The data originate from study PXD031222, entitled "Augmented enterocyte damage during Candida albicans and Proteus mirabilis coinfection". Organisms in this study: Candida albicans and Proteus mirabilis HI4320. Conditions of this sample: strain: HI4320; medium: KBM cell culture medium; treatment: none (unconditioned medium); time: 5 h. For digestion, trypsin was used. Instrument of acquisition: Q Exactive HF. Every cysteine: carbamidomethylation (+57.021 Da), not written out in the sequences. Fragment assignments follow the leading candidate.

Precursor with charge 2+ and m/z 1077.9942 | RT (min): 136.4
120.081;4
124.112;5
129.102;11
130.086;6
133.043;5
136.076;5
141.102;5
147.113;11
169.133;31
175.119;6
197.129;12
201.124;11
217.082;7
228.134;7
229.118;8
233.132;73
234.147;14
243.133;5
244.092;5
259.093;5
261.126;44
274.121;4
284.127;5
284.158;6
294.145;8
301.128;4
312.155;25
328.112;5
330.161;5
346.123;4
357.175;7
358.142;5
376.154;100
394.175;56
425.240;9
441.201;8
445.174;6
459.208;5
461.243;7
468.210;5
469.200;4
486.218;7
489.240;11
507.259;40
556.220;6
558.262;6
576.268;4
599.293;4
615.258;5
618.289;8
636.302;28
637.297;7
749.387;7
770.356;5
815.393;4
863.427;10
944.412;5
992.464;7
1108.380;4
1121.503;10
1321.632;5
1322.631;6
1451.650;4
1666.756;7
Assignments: y(1) +K 147.113 | y(2) +S 234.147 | y(3) +C 394.175 | y(4) +I 507.259 | y(5) +E 636.302 | y(6) +I 749.387 | y(7) +N 863.427 | y(8) +E 992.464 | y(9) +E 1121.503 | y(11) +SL 1321.632 | y(14) +SEE 1666.756 | b(2) +M(+15.99)I 261.126 | b(3) +D 376.154 | b(4) +L 489.240 | b(5) +S 576.268 | y(1)-H2O 129.102 | y(1)-NH3 130.086 | y(5)-H2O 618.289 | b(2)-CH4SO 197.129 | b(3)-CH4SO 312.155 | b(3)-H2O 358.142 | b(4)-CH4SO 425.240 | b(5)-H2O 558.262 | b(7)-CH4SO 770.356 | a(2) 233.132 | a(4) 461.243 | int. LS 201.124 | int. SE 217.082 | int. NI 228.134 | int. ID 229.118 | int. LE 243.133 | int. EN 244.092 | int. EE 259.093 | int. IC 274.121 | int. SEE-H2O 328.112 | int. SEE 346.123 | int. ENI 357.175 | int. LSEE 459.208 | int. LEEN 486.218 | imm(C(cam)) 133.043 | y(11)+i 1322.631
ID: M(+15.99)IDLSEESLEENIEICSK (0.99)
PTMs: oxidation on M1; Formula: C88H147N21O37S2; Calculated monoisotopic mass: 2153.9708 Da; Mass error: +1.4 ppm; Explained intensity: 81%; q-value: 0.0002; Protein match: Fructose-bisphosphate aldolase (fbaA, B4EUH9); Taxon: Proteus mirabilis; Precursor neutral mass: 2153.974 Da; Specificity: one end was not made by the enzyme; Stretches of unproven order: M1-I2, S8-L9